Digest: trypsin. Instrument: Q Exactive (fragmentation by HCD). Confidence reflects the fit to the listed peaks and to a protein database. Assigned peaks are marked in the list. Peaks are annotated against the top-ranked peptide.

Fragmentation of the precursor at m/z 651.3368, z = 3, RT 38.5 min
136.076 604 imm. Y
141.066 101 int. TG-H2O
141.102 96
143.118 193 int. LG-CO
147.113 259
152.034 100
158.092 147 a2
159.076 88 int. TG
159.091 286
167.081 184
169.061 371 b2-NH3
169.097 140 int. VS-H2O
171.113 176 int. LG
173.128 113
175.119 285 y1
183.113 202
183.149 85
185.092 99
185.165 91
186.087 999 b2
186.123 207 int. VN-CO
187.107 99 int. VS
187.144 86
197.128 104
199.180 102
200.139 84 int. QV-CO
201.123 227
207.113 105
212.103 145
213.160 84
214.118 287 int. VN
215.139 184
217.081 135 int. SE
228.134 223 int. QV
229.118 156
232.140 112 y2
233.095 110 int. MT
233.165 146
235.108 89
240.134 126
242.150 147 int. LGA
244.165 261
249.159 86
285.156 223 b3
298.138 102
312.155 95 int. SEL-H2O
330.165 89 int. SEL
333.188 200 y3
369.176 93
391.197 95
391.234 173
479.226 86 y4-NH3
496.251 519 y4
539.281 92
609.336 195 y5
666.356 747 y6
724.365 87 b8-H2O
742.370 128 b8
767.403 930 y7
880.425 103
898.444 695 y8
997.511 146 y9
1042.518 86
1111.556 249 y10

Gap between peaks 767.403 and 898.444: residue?
The gap is 131.041, which matches methionine (M), residue mass 131.040.

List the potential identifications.
GQVSELGAVNVMTGIYTGR 99%

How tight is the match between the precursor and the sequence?
Against the calculated m/z of 651.3350, the error is +2.7 ppm.